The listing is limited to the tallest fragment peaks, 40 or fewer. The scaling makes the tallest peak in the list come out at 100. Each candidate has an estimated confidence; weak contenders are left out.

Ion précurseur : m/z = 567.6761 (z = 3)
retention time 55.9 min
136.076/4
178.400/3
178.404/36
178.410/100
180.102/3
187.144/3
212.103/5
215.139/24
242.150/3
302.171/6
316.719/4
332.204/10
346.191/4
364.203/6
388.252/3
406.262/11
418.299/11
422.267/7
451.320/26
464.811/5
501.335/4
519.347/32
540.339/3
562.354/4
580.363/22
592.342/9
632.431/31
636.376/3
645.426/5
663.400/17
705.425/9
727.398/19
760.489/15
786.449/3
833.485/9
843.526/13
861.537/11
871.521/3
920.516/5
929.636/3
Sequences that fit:
* (+304.21)-TILQTIM(+15.99)EK(+304.21)	0.99
Formula: C63[13C]14H135N13[15N]4O22S
Error: +1.5 ppm
Matched intensity: 44%
Backbone bonds with an ion: 8 of 8
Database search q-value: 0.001
Protein match: 26S proteasome non-ATPase regulatory subunit 2 (PSMD2, Q13200)
Position in protein: 537-545
Organism: Homo sapiens
Precursor neutral mass: 1700.006 Da
Peptide ends: one end was not made by the enzyme
Peaks accounted for: 332.204: y3-64^2, 364.203: y3^2, 406.262: b1, 451.320: y1, 501.335: b2-18, 519.347: b2, 562.354: y2-18, 580.363: y2, 632.431: b3, 663.400: y3-64, 727.398: y3, 760.489: b4, 843.526: b5-18, 861.537: b5

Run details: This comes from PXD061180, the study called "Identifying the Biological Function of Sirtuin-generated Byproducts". The sample was obtained from Homo sapiens. Conditions of this sample: strain: HCT116; material: cell lysate; extract: soluble fraction after 48-58 °C heat gradient; multiplexed treatments: water control, O-acetyl-ADP-ribose, ADP-ribose, nicotinamide, NAD, AMP (1 mM each). Proteolysis: trypsin. Spectra were recorded on Orbitrap Fusion Lumos using HCD fragmentation.